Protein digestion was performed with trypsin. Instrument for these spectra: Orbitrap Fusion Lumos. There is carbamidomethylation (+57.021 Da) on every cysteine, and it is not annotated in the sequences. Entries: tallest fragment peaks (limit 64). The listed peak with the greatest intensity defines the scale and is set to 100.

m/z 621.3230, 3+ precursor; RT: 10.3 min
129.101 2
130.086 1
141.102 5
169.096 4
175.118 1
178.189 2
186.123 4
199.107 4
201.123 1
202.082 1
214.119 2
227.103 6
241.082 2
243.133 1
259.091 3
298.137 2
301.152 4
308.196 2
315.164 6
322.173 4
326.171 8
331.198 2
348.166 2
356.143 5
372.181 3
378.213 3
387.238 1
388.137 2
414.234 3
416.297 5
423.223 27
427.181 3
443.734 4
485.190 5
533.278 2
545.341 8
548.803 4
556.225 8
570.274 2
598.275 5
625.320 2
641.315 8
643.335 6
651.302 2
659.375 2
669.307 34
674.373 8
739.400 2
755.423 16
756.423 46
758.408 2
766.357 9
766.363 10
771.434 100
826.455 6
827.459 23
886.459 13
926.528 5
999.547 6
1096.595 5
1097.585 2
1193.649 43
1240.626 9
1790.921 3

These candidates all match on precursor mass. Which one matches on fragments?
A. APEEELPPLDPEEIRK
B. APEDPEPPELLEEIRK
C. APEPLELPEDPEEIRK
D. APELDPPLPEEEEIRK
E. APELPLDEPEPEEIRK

Select A (APEEELPPLDPEEIRK).

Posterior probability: 99%
Peak labels: 416.297 = y3 | 545.341 = y4 | 674.373 = y5 | 771.434 = y6 | 886.459 = y7 | 443.734 = y7++ | 999.547 = y8 | 1096.595 = y9 | 548.803 = y9++ | 1193.649 = y10 | 1790.921 = y15 | 169.096 = b2 | 298.137 = b3 | 427.181 = b4 | 556.225 = b5 | 669.307 = b6 | 766.363 = b7 | 129.101 = y1-H2O | 130.086 = y1-NH3 | 651.302 = b6-H2O | 141.102 = a2 | 641.315 = a6 | 199.107 = int(PE-CO) | 227.103 = int(PE) | 241.082 = int(EE-H2O) | 243.133 = int(EL) | 259.091 = int(EE) | 308.196 = int(LPP) | 326.171 = int(PLD) | 356.143 = int(PEE) | 388.137 = int(EEE) | 423.223 = int(PPLD) | 485.190 = int(PEEE) | 598.275 = int(PEEEL)